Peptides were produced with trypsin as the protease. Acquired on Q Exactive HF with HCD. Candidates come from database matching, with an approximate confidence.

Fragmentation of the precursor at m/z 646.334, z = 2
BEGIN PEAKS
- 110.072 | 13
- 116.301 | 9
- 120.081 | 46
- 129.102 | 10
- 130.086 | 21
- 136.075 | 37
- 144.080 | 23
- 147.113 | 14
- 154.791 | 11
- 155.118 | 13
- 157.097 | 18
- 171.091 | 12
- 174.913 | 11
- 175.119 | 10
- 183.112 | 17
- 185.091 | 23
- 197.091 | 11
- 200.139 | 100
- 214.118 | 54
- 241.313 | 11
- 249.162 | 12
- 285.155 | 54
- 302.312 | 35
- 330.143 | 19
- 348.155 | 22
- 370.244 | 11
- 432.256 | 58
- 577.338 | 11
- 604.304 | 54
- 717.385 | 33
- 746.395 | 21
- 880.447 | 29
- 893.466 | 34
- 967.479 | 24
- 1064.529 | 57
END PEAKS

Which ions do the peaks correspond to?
{"175.12": "y1", "432.26": "y4", "604.30": "y6", "717.39": "y7", "880.45": "y8", "967.48": "y9", "1064.53": "y10", "200.14": "a2", "157.10": "int. PS-28", "185.09": "int. PS", "330.14": "int. PSY-18", "348.16": "int. PSY", "136.08": "imm(Y)"}

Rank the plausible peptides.
NLPSYLGN(+0.98)SIGR
ID confidence: very strong, 98%